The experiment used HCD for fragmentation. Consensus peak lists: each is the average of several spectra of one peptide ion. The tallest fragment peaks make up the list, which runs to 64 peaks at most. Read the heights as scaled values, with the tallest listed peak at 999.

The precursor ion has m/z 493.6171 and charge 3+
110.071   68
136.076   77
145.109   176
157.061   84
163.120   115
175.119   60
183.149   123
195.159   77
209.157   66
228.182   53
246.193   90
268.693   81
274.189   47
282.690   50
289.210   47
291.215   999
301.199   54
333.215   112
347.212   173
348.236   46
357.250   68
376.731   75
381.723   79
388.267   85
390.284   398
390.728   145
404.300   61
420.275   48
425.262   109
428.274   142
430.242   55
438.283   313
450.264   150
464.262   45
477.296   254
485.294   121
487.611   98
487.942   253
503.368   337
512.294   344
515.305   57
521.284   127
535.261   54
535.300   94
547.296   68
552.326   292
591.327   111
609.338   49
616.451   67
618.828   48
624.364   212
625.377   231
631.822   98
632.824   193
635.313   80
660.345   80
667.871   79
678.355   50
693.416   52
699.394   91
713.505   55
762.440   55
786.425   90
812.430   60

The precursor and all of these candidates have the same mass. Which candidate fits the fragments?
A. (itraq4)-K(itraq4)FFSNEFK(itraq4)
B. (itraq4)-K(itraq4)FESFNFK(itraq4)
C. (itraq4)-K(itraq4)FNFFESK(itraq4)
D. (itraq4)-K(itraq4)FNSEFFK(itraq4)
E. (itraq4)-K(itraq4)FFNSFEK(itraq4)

Choose B, (itraq4)-K(itraq4)FESFNFK(itraq4).

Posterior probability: 0.99
Matched peaks: whole tag at 145.11 | b1++ at 209.16 | y1-NH3 at 274.19 | b2++ at 282.69 | y1 at 291.22 | b3++ at 347.21 | b4-H2O++ at 381.72 | b4++ at 390.73 | y2-H2O at 420.28 | y2 at 438.28 | b5++ at 464.26 | p-H2O+++ at 487.61 | p-NH3+++ at 487.94 | b6++ at 521.28 | y3-NH3 at 535.30 | y3 at 552.33 | b3 at 693.42 | y4 at 699.39 | b4-H2O at 762.44 | y5 at 786.43